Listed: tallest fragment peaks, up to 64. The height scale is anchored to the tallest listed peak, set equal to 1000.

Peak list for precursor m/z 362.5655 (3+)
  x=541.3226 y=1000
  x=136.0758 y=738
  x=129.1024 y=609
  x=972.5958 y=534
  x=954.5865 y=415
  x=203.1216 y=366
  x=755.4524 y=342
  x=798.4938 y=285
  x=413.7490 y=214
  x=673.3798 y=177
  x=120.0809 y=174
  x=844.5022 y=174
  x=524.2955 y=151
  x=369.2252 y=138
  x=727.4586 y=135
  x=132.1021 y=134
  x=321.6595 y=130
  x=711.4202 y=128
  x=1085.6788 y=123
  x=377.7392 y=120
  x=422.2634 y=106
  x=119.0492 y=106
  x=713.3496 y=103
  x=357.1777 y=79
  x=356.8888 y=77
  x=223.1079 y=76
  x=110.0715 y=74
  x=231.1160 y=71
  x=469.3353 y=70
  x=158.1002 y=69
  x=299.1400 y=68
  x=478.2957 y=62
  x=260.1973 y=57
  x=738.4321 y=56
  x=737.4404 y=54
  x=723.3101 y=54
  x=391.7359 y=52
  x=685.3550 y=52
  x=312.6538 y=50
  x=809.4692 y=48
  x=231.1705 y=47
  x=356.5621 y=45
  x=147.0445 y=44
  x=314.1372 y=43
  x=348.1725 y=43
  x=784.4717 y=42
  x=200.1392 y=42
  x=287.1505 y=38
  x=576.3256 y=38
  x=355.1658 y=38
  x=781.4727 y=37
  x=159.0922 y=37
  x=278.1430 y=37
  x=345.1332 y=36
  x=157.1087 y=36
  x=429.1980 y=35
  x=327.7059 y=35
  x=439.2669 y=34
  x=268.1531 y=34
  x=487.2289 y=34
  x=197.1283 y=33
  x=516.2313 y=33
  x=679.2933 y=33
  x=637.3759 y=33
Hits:
* RRIDITAKL - 99%
PTMs: none; Mass error: +2.8 ppm; Intensity explained: 37%; Bonds covered: 6 of 8; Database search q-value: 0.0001
Fragment matches:
541.3226  b_4
954.5865  b_8
755.4524  b_6
413.7490  b_7(2+)
524.2955  b_4-17
369.2252  b_6-18(2+)
727.4586  a_6
132.1021  y_1
1085.6788  parent
356.8888  parent-17(3+)
260.1973  y_2
738.4321  b_6-17
737.4404  b_6-18
809.4692  b_7-17
356.5621  parent-18(3+)
157.1087  b_2(2+)
327.7059  b_5(2+)
637.3759  b_5-17

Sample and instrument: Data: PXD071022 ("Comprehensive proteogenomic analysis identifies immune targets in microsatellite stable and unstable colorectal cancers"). Organism(s): Homo sapiens. Sample details: material: primary tumor tissue (colon); clinical group: colorectal adenocarcinoma; extract: HLA class I peptides (W6/32 immunoprecipitation). A protease was not used on the sample before the peptides were measured. The measurements were made on Orbitrap Ascend.